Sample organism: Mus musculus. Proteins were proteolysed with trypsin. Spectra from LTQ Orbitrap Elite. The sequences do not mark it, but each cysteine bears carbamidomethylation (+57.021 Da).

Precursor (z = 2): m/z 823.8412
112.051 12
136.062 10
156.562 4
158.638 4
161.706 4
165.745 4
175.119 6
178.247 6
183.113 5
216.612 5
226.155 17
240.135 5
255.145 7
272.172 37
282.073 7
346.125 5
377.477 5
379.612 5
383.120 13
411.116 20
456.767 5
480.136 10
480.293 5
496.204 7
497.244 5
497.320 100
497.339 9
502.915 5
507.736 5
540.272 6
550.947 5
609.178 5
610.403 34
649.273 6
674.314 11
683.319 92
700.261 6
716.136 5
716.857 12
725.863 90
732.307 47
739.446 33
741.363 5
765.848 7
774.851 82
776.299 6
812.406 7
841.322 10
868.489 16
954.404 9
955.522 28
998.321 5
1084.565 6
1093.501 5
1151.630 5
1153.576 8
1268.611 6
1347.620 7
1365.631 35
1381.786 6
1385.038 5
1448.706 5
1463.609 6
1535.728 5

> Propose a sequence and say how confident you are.
IS(ph)DS(ph)ESEELPKPR
Match confidence: 0.99

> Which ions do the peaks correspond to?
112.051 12 unknown
136.062 10 unknown
156.562 4 unknown
158.638 4 unknown
161.706 4 unknown
165.745 4 unknown
175.119 6 y1
178.247 6 unknown
183.113 5 b2-H3PO4
216.612 5 unknown
226.155 17 unknown
240.135 5 unknown
255.145 7 y2-NH3
272.172 37 y2
282.073 7 unknown
346.125 5 internal ESE
377.477 5 unknown
379.612 5 unknown
383.120 13 unknown
411.116 20 unknown
456.767 5 unknown
480.136 10 unknown
480.293 5 y4-NH3
496.204 7 unknown
497.244 5 unknown
497.320 100 y4
497.339 9 unknown
502.915 5 unknown
507.736 5 unknown
540.272 6 unknown
550.947 5 unknown
609.178 5 unknown
610.403 34 y5
649.273 6 unknown
674.314 11 unknown
683.319 92 unknown
700.261 6 unknown
716.136 5 unknown
716.857 12 unknown
725.863 90 unknown
732.307 47 unknown
739.446 33 y6
741.363 5 unknown
765.848 7 unknown
774.851 82 prec-H3PO4²⁺
776.299 6 unknown
812.406 7 unknown
841.322 10 unknown
868.489 16 y7
954.404 9 unknown
955.522 28 y8
998.321 5 unknown
1084.565 6 y9
1093.501 5 unknown
1151.630 5 unknown
1153.576 8 y10-H3PO4
1268.611 6 y11-H3PO4
1347.620 7 unknown
1365.631 35 unknown
1381.786 6 unknown
1385.038 5 unknown
1448.706 5 unknown
1463.609 6 unknown
1535.728 5 unknown